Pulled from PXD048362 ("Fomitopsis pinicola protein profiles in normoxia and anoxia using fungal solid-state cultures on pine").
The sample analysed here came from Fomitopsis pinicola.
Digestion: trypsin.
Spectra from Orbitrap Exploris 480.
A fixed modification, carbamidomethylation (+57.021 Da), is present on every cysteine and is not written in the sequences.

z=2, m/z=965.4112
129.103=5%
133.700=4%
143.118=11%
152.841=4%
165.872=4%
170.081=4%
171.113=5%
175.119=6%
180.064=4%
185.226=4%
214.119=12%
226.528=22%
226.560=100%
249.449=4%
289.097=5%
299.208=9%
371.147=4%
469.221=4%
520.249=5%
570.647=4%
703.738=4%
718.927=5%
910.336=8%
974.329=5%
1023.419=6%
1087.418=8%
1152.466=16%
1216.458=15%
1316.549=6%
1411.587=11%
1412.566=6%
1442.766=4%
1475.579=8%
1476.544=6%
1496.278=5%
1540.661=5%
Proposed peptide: GVGIQCVELCDDDFM[Oxidation]R
Confidence: very likely
PTMs: oxidation on M15 | Formula: C78H124N22O29S3 | Calculated mass: 1928.8067 Da | Error: +0.6 ppm | Bonds covered: 6 of 15 | Precursor neutral mass: 1928.808 Da | Stretches of unproven order: G1-G3, I4-V7, C10-D13, F14-M15
Matched peaks: y1 175.119 | y3 469.221 | y7 974.329 | y8 1087.418 | y9 1216.458 | b3 214.119 | y4-CH4SO 520.249 | y7-CH4SO 910.336 | y8-CH4SO 1023.419 | y9-CH4SO 1152.466 | a2 129.103